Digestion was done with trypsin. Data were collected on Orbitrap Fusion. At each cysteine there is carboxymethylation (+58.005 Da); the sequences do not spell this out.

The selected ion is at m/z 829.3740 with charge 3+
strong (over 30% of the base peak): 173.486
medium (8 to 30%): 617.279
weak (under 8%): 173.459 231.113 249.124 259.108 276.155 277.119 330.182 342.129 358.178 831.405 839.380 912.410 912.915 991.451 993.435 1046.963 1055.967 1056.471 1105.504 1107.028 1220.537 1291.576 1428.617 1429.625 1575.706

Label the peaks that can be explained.
mz,ion
276.155,y2
617.279,y5
831.405,y7
1105.504,y9
1220.537,y10
1291.576,y11
1428.617,y12
1575.706,y13
912.410,y15++
991.451,y17++
1055.967,y18++
277.119,b2
1046.963,y18-H2O++
259.108,b2-H2O
358.178,b3-H2O
249.124,a2
342.129,int. PED
912.915,y15++ isotope
1056.471,y18++ isotope
1429.625,y12 isotope

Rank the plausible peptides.
  EFVEGTFTFHADLCTLPEDEK [99%]